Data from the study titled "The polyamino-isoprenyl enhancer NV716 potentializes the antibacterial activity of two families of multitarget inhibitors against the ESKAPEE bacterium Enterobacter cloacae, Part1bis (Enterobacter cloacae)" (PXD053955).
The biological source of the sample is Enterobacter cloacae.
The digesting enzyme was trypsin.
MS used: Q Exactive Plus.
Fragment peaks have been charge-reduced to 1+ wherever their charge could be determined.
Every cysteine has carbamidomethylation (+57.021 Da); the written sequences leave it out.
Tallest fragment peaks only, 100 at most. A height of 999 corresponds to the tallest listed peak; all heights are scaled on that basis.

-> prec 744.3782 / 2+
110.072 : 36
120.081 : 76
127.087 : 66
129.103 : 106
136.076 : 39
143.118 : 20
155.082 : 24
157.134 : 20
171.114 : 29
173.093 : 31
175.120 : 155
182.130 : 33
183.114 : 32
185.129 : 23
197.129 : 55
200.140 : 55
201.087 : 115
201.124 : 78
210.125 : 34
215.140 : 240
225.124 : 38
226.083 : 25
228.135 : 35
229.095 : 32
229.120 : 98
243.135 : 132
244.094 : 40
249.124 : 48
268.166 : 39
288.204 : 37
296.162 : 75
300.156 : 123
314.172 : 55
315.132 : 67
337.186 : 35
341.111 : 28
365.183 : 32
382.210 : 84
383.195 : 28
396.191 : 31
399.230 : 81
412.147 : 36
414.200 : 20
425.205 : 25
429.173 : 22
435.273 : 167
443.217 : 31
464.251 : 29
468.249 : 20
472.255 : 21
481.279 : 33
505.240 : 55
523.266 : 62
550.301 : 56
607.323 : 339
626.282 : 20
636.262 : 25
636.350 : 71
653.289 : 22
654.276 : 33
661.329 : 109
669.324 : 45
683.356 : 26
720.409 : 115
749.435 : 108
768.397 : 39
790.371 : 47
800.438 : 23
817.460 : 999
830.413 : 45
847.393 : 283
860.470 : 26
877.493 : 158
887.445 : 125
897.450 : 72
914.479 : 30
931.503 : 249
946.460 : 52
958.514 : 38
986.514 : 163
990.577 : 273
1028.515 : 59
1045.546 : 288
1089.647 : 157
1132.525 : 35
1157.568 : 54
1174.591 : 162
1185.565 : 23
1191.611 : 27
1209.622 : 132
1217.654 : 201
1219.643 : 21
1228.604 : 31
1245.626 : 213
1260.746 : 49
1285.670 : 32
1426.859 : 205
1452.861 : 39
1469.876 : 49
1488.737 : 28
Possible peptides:
1. ELAENNPLGDFLR 99%
Modified residues: none
Formula: C65H102N18O22
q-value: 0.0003
From protein: Protein FdhE homolog (fdhE, A0A377LQ54)
Protein positions: 43-55
Species: Enterobacter cloacae
Order taken from the database: E1-L2
Ion assignments:
  175.120 y1
  288.204 y2
  435.273 y3
  550.301 y4
  607.323 y5
  720.409 y6
  817.460 y7
  931.503 y8
  1045.546 y9
  1174.591 y10
  1245.626 y11
  243.135 b2
  314.172 b3
  443.217 b4
  800.438 y7-NH3
  914.479 y8-NH3
  1028.515 y9-NH3
  1157.568 y10-NH3
  1228.604 y11-NH3
  225.124 b2-H2O
  296.162 b3-H2O
  425.205 b4-H2O
  653.289 b6-H2O
  654.276 b6-NH3
  215.140 a2
  143.118 internal LG-CO
  157.134 internal LA-CO
  171.114 internal LG
  173.093 internal AE-CO
  185.129 internal LA
  201.087 internal AE
  226.083 internal EN-H2O
  229.095 internal NN
  244.094 internal EN
  268.166 internal PLG
  315.132 internal AEN
  382.210 internal NPLG
  383.195 internal PLGD
  429.173 internal AENN
  120.081 imm(F)